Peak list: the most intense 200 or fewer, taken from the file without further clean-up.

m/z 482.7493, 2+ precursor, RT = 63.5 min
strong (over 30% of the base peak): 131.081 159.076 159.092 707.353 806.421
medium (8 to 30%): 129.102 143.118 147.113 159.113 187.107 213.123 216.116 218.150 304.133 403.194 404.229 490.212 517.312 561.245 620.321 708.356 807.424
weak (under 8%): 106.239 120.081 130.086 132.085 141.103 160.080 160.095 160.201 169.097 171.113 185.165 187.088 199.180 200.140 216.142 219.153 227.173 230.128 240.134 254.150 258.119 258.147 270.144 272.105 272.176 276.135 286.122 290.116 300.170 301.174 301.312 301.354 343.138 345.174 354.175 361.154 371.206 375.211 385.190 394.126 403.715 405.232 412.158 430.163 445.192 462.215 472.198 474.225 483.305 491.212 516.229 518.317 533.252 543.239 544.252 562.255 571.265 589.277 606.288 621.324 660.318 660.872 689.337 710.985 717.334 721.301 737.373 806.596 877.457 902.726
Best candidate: SAVSCLWAK (confidence 99%)
Modified residues: none
Elemental formula: C43H69N11O12S
Mass error: -0.8 ppm
Share of listed intensity explained: 80%
Bond coverage: 8 of 8
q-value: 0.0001
Assignments:
y1-H2O 129.102
y1-NH3 130.086
a2 131.081
a2 M+1 132.085
int AV-CO 143.118
y1 147.113
b2 159.076
imm. W 159.092
int VS-CO 159.113
b2 M+1 160.080
imm. W M+1 160.095
int VS-H2O 169.097
int AV 171.113
int VS 187.107
y2-H2O 200.140
y2 218.150
y2 M+1 219.153
b3-H2O 240.134
b3 258.147
int VSC-H2O 272.105
int LW-CO 272.176
int SCL-H2O 286.122
int VSC 290.116
int LW 300.170
int LW M+1 301.174
int SCL 304.133
b4 345.174
int AVSC 361.154
int LWA 371.206
y7++ 403.715
y3 404.229
y3 M+1 405.232
int SCLW 490.212
int SCLW M+1 491.212
y4 517.312
y4 M+1 518.317
y5 620.321
y5 M+1 621.324
y6-H2O 689.337
y6 707.353
y6 M+1 708.356
y7 806.421
y7 M+1 807.424
y8 877.457

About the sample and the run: Organism(s): Mus musculus. Experimental condition: strain: C57BL/10J; extract: SDS lysate, MED FASP LysC and trypsin digest. Digestion: trypsin. The peptide ions were fragmented by HCD; the mass spectrometer was Q Exactive HF.